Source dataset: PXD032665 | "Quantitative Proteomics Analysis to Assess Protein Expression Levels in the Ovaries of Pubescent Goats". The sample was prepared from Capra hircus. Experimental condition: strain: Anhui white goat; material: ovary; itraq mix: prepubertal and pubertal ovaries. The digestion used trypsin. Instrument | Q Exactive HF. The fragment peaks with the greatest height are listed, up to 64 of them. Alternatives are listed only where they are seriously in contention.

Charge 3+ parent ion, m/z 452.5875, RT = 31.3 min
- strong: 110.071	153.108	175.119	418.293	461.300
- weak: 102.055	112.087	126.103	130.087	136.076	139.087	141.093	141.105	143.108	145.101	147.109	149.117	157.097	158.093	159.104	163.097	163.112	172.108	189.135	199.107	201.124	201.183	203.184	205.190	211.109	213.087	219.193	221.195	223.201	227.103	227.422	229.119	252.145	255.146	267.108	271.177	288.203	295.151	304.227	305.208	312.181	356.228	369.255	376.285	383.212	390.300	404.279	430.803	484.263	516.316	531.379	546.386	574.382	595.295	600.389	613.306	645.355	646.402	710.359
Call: (itraq8)-LLDPETAHR (99%)
Modifications: an iTRAQ 8-plex tag on the N-terminus | Chemical formula: C52[13C]7H98N17[15N]O18 | Calculated mass: 1354.7512 Da | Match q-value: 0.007
Marked peaks:
imm. E 102.055
imm. H 110.071
imm. R-NH3 112.087
y1-NH3 158.093
y1 175.119
y2-NH3 295.151
y2 312.181
y3 383.212
a1 390.300
b1 418.293
y4 484.263
b2 531.379
y5-H2O 595.295
y5 613.306
b3 646.402
y6 710.359